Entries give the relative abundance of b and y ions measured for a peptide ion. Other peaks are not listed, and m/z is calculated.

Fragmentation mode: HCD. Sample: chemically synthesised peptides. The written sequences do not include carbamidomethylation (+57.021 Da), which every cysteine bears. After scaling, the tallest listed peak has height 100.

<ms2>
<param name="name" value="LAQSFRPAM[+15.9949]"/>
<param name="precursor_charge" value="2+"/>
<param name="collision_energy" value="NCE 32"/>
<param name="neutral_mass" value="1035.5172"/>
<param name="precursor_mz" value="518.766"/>
<mz>166.053 185.128 237.090 313.187 334.143 400.219 426.705 436.243 490.244 637.313 703.389 724.345 852.403 871.478 923.440</mz>
<intensity>35 29 4 8 29 2 2 1 17 32 7 100 47 3 28</intensity>
<ion>"y1" "b2" "y2" "b3" "y3" "b4" "y7^2" "b8^2" "y4" "y5" "b6" "y6" "y7" "b8" "y8"</ion>
</ms2>

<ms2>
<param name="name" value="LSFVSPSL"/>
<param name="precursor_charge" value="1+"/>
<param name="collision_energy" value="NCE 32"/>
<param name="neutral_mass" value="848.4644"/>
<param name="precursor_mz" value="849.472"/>
<mz>201.123 219.134 316.187 348.192 403.219 447.260 534.292 718.377</mz>
<intensity>36 17 100 78 45 13 12 10</intensity>
<ion>"b2" "y2" "y3" "b3" "y4" "b4" "b5" "b7"</ion>
</ms2>

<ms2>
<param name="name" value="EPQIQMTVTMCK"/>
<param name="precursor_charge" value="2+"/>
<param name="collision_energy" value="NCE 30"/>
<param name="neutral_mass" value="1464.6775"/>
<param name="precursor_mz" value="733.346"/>
<mz>147.113 307.143 355.161 438.184 539.232 638.300 668.825 739.348 870.388 998.447 1111.531 1239.589</mz>
<intensity>14 57 7 31 64 36 19 62 88 100 45 17</intensity>
<ion>"y1" "y2" "b3" "y3" "y4" "y5" "y11^2" "y6" "y7" "y8" "y9" "y10"</ion>
</ms2>

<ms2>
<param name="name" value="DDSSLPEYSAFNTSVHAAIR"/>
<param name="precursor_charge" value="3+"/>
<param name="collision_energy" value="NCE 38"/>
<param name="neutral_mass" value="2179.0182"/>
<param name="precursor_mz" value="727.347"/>
<mz>175.119 231.061 318.093 359.240 405.125 430.277 567.336 666.405 753.437 854.484 968.527 1115.596 1186.633 1273.665 1436.728</mz>
<intensity>57 100 15 16 8 30 40 19 43 44 59 37 27 38 14</intensity>
<ion>"y1" "b2" "b3" "y3" "b4" "y4" "y5" "y6" "y7" "y8" "y9" "y10" "y11" "y12" "y13"</ion>
</ms2>

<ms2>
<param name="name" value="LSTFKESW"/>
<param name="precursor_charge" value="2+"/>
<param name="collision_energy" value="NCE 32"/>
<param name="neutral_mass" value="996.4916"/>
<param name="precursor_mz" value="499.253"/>
<mz>201.123 205.097 292.129 399.195 549.267 696.335 706.377 793.409 797.383 884.415</mz>
<intensity>76 64 29 8 100 92 10 12 88 94</intensity>
<ion>"b2" "y1" "y2" "y6^2" "y4" "y5" "b6" "b7" "y6" "y7"</ion>
</ms2>

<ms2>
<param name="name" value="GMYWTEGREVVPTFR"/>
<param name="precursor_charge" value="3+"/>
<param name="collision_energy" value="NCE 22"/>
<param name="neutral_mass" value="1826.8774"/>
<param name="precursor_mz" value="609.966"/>
<mz>189.069 260.648 310.182 352.133 491.216 520.288 530.799 538.212 555.737 595.320 605.271 619.356 639.260 645.844 654.806 718.425 738.883 820.415 847.467 1110.467 1209.536 1308.604</mz>
<intensity>14 19 4 21 2 77 13 8 8 19 22 21 3 86 16 3 100 98 3 5 7 4</intensity>
<ion>"b2" "y4^2" "y5^2" "b3" "b8^2" "y4" "y9^2" "b4" "b9^2" "y10^2" "b10^2" "y5" "b5" "y11^2" "b11^2" "y6" "y12^2" "y13^2" "y7" "b9" "b10" "b11"</ion>
</ms2>

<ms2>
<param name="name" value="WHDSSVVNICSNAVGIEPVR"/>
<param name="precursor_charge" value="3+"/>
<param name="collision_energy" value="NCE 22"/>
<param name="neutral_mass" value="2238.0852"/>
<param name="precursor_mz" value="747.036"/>
<mz>175.119 371.240 463.212 500.283 519.754 599.769 601.303 613.367 657.845 670.388 700.307 712.305 714.867 735.825 769.457 785.359 811.373 813.870 840.494 870.412 925.416 934.933 954.537 1038.500 1041.569 1198.531 1201.599 1470.643</mz>
<intensity>3 23 14 31 11 3 11 11 6 100 14 11 11 83 49 26 14 14 14 6 29 9 9 20 29 3 29 3</intensity>
<ion>"y1" "y3" "b8^2" "y4" "b9^2" "b10^2" "y11^2" "y5" "y12^2" "y6" "b12^2" "b6" "y13^2" "b13^2" "y7" "b14^2" "b7" "b15^2" "y8" "b16^2" "b8" "b17^2" "y9" "b9" "y10" "b10" "y11" "b13"</ion>
</ms2>